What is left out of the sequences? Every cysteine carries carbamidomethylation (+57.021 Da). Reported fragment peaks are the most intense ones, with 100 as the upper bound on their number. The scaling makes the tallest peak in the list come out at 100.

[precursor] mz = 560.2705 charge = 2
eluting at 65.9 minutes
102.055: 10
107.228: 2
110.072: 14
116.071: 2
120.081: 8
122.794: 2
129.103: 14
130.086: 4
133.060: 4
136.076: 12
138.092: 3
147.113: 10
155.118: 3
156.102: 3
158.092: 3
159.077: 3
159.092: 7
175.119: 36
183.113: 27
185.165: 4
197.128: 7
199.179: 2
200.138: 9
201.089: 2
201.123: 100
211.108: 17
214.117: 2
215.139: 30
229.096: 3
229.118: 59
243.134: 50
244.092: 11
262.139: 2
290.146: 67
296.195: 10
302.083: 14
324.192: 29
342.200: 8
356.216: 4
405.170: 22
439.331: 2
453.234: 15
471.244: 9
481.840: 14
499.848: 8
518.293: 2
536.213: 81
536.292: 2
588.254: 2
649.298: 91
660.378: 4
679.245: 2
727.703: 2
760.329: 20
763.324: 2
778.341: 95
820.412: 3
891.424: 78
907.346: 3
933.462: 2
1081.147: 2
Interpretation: EVIEIMDDR
ID confidence: 0.99
Elemental formula: C46H78N12O18S
Theoretical neutral mass: 1118.5278 Da
Precursor error: -1.2 ppm
Intensity explained: 78%
Bonds covered: 7 of 8
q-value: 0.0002
Protein: Trypsin family protein with PDZ domain-containing protein (DEG14, A0A178UPC0)
Protein positions: 397-405
Organism: Arabidopsis thaliana
Marked peaks:
201.123	a(2)+
778.341	y(6)+
649.298	y(5)+
536.213	y(4)+
891.424	y(7)+
290.146	y(2)+
229.118	b(2)+
243.134	int(IE)
175.119	y(1)+
215.139	int(IE-CO)
324.192	b(3)-H2O+
405.170	y(3)+
760.329	y(6)-H2O+
211.108	b(2)-H2O+
453.234	b(4)-H2O+
102.055	a(1)+
471.244	b(4)+
342.200	b(3)+
356.216	int(IEI)
158.092	y(1)-NH3+

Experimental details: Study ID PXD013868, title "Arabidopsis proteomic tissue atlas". In terms of species, the sample is from Arabidopsis thaliana. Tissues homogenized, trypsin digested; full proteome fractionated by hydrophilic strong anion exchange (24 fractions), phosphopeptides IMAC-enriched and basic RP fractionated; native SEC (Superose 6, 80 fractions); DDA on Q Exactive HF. Experimental condition: strain: Columbia-0; genotype: wild type. Digestion was done with trypsin. For these measurements the instrument was Q Exactive HF and fragmentation was done by HCD.